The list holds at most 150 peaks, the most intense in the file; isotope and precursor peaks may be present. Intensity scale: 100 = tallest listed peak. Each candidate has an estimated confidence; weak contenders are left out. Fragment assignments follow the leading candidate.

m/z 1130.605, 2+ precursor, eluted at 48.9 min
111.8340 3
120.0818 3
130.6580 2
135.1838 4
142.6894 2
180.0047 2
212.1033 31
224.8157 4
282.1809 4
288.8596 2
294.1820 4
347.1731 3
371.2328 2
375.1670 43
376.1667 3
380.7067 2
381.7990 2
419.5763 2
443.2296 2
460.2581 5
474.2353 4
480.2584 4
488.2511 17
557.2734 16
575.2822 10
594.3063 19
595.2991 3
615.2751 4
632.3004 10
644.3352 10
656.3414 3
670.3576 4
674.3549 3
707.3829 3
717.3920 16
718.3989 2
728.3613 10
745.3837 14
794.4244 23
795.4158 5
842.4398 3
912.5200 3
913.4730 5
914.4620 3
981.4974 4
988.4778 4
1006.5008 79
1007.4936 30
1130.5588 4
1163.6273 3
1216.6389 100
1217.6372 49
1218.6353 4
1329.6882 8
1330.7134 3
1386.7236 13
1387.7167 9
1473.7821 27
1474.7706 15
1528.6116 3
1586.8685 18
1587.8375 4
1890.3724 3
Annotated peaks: 294.1820 = y2 +FK | 480.2584 = y3 +W | 594.3063 = y5 +GG | 707.3829 = y6 +I | 794.4244 = y7 +S | 1006.5008 = y9 +PD | 1216.6389 = y11 +PI | 1386.7236 = y13 +GL | 1473.7821 = y14 +S | 1586.8685 = y15 +L | 674.3549 = b6 | 988.4778 = y9-H2O | 282.1809 = b3-H2O | 656.3414 = b6-H2O | 913.4730 = b9-H2O | 914.4620 = b9-NH3 | 212.1033 = PN internal | 371.2328 = LSGL internal | 375.1670 = PNY internal | 488.2511 = IPNY internal | 575.2822 = PNYLS internal | 120.0818 = imm(F) | 376.1667 = PNY internal isotope | 1217.6372 = y11 isotope | 1218.6353 = y11 2nd isotope | 1387.7167 = y13 isotope
First choice: VSIPNYLSGLPIPDSIGGWFK [confident, 99%]
Modifications: none; Theoretical neutral mass: 2259.1940 Da; Matched intensity: 69%; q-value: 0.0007; Source protein: CDGSH iron-sulfur domain-containing protein 2 (CISD2, A0ABQ8U166); Position in protein: 10-30; Observed mass: 2259.195 Da; Order not shown by the fragments: V1-Y6, G9-L10, P11-I12, P13-D14, F20-K21

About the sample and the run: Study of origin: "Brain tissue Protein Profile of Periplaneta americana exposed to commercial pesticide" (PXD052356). The sample was prepared from Periplaneta americana. Sample details: material: brain tissue; treatment: commercial pesticide (Laxman Rekha). Enzyme: trypsin. Precursors were fragmented using HCD; instrument: Q Exactive.